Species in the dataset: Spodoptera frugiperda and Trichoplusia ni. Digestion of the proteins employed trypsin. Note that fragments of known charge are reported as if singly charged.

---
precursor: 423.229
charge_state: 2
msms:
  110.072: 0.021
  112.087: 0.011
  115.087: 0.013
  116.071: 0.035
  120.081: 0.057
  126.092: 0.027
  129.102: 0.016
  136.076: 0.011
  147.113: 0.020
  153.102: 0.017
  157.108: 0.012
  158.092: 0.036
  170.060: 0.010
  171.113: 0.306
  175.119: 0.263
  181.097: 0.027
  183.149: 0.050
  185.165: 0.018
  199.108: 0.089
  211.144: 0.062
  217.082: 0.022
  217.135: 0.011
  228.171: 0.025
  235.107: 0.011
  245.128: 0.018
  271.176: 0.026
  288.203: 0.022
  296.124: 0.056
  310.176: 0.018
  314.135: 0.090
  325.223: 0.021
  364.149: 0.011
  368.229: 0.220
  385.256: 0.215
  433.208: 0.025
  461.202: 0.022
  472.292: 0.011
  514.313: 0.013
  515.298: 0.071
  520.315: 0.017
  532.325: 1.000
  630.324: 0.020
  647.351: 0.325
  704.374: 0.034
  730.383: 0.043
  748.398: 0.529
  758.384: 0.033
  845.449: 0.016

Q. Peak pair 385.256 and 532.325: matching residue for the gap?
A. It works out to 147.069, which fits phenylalanine (F) (residue mass 147.068).

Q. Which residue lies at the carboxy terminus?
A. R = arginine.

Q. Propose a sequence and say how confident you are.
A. PTDFPLR
Match probability: 99%

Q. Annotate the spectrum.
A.
imm R-NH3	112.087
imm F	120.081
y1-H2O+	157.108
y1-NH3+	158.092
a2+	171.113
y1+	175.119
b2-H2O+	181.097
int(PL-CO)	183.149
b2+	199.108
int(PL)	211.144
int(TD)	217.082
int(FP-CO)	217.135
int(FP)	245.128
y2-NH3+	271.176
y2+	288.203
b3-H2O+	296.124
b3+	314.135
int(TDF)	364.149
y3-NH3+	368.229
y3+	385.256
a4+	433.208
b4+	461.202
y4-H2O+	514.313
y4-NH3+	515.298
y4+	532.325
y5-NH3+	630.324
y5+	647.351
y6-H2O+	730.383
y6+	748.398
precursor+	845.449

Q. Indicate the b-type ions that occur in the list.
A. b2, b3 and b4.

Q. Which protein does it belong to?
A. Insulin-like growth factor 2 mRNA-binding protein 1 isoform X1 (LOC118270986, A0A9R0E6X9, Spodoptera frugiperda), residues 162 to 168 (shared; other genes: 1).

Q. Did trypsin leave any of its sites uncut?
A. Zero missed sites.